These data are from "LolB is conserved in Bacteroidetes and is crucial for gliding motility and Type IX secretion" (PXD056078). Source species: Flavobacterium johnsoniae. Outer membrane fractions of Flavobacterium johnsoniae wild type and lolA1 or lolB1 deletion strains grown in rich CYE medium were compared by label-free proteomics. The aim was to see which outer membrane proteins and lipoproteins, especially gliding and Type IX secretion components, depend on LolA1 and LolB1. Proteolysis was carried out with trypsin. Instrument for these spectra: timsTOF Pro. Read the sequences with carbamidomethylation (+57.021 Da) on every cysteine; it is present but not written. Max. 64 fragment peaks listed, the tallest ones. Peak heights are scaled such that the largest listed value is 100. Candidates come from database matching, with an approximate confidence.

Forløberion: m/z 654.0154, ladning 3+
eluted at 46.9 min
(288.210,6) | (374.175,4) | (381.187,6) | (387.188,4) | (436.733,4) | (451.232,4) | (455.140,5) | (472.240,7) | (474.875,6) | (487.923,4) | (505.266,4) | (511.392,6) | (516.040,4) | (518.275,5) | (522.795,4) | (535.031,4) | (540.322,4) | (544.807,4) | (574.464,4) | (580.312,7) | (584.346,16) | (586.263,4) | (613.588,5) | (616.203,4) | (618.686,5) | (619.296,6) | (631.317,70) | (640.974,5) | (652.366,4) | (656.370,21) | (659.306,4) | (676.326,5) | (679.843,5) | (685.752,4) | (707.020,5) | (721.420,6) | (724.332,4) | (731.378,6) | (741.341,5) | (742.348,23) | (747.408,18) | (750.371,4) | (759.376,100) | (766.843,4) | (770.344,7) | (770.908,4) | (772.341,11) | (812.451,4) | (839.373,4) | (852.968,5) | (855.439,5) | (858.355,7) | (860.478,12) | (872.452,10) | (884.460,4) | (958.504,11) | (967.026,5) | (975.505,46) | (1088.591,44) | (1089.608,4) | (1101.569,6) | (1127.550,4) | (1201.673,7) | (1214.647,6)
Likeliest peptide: DKINLYIDLIQNNDIR
Match confidence: probable
Runners-up: -
Modified residues: none
Theoretical neutral mass: 1959.0425 Da
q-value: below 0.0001
Protein: Acetyl-coenzyme A carboxylase carboxyl transferase subunit beta (accD, A5FJY2)
Position in protein: 269-284
Measured neutral mass: 1959.024 Da
Order not shown by the fragments: D1-L5, N12-R16
Peaks accounted for:
mz,ion
759.376,y6
631.317,y5
975.505,b8
1088.591,b9
742.348,y6-NH3
656.370,b11-H2O(2+)
747.408,b6
584.346,b5
860.478,b7
958.504,b8-NH3
872.452,y7
1201.673,b10
855.439,y7-NH3
505.266,internal-LYID
770.908,b13-NH3(2+)
884.460,b15-H2O(2+)
544.807,b9(2+)
436.733,y7(2+)